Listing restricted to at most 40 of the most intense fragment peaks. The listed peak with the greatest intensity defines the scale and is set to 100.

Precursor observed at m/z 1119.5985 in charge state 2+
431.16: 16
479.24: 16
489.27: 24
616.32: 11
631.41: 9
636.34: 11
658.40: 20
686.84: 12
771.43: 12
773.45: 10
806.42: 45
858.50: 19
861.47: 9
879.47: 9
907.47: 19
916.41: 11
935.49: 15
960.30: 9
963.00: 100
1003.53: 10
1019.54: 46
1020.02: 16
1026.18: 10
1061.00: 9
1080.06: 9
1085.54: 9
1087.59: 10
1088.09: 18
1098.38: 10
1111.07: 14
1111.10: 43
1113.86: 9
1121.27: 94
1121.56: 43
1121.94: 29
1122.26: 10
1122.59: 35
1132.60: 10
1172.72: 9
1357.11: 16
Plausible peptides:
  ISLPFVNSSVSSLTGLM(+15.99)SNIR (good, 90%)
Protein: BPI fold containing family A, member 2C (BSP30C, Q0PH99) | Protein's organism: Bos taurus | Residues whose order the peaks leave open: I1-S2, P4-N7, S8-L13, G15-M17, S18-R21
Peak labels:
  489.27 y4
  771.43 b7
  806.42 y7
  907.47 y8
  963.00 y18²⁺
  1003.53 y9-NH3
  1019.54 y19²⁺
  1087.59 prec-CH4SO²⁺
  1088.09 prec-CH4SO²⁺ isotope
  1111.07 prec-NH3²⁺

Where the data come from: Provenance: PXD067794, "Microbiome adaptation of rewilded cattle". Sample source (organism): Bos taurus. Sample conditions: material: feces; setting: rewilded free-ranging herd, forest and coastal foraging; extract: microbial cell protein, in-gel tryptic digest. Proteins were cut into peptides with trypsin. MS/MS acquired on timsTOF Pro.